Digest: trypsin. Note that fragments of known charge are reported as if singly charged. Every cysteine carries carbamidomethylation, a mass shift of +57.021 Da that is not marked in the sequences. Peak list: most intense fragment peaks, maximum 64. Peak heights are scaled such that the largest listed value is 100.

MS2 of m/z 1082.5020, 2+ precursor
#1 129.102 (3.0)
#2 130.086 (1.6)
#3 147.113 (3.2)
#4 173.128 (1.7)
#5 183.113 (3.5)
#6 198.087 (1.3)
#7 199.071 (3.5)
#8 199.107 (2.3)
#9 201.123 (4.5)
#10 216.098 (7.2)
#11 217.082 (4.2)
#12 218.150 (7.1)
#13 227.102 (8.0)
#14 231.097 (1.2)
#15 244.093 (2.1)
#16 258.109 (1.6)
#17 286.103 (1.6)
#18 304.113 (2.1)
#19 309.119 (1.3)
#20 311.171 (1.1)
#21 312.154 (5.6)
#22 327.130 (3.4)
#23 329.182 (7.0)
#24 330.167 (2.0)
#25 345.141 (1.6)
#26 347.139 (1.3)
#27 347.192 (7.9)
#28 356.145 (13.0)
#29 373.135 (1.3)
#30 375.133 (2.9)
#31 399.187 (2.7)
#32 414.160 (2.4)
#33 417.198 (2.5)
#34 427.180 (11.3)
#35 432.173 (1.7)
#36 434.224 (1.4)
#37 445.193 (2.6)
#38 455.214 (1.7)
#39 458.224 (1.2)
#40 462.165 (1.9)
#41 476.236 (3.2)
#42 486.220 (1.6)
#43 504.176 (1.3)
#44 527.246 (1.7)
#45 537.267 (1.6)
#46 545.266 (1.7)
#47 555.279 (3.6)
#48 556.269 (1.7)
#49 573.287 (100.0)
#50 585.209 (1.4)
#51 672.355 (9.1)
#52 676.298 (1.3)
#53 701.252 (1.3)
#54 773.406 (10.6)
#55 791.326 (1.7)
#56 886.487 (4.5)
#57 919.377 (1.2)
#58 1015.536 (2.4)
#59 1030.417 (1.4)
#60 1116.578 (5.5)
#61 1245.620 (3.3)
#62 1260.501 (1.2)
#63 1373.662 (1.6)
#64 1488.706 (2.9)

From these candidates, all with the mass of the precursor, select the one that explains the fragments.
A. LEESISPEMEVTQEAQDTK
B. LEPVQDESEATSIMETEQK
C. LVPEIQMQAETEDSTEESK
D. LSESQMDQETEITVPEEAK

D, LSESQMDQETEITVPEEAK. Matched b and y ions: 1 for A, 1 for B, 1 for C and 18 for D.

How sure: almost certain
Fragment ions: 129.10 (y1-H2O) | 130.09 (y1-NH3) | 147.11 (y1) | 173.13 (a2) | 183.11 (b2-H2O) | 198.09 (internal-SQ-H2O) | 199.07 (internal-SE-H2O) | 199.11 (internal-PE-CO) | 201.12 (b2) | 216.10 (internal-SQ) | 217.08 (internal-SE) | 218.15 (y2) | 227.10 (internal-PE) | 231.10 (internal-ET) | 244.09 (internal-DQ) | 258.11 (internal-QE) | 286.10 (internal-SES-H2O) | 304.11 (internal-SES) | 312.15 (b3-H2O) | 327.13 (internal-ESQ-H2O) | 329.18 (y3-H2O) | 330.17 (b3) | 345.14 (internal-ESQ) | 347.14 (internal-SQM) | 347.19 (y3) | 356.15 (internal-PEE) | 373.14 (internal-DQE) | 375.13 (internal-QMD) | 399.19 (b4-H2O) | 417.20 (b4) | 427.18 (internal-PEEA) | 432.17 (internal-SESQ) | 455.21 (internal-VPEE) | 458.22 (y4-H2O) | 462.17 (internal-SQMD) | 476.24 (y4) | 504.18 (internal-MDQE) | 527.25 (b5-H2O) | 555.28 (y5-H2O) | 573.29 (y5) | 672.36 (y6) | 676.30 (b6) | 773.41 (y7) | 791.33 (b7) | 886.49 (y8) | 919.38 (b8) | 1015.54 (y9) | 1030.42 (b9-H2O) | 1116.58 (y10) | 1245.62 (y11) | 1260.50 (b11-H2O) | 1488.71 (y13)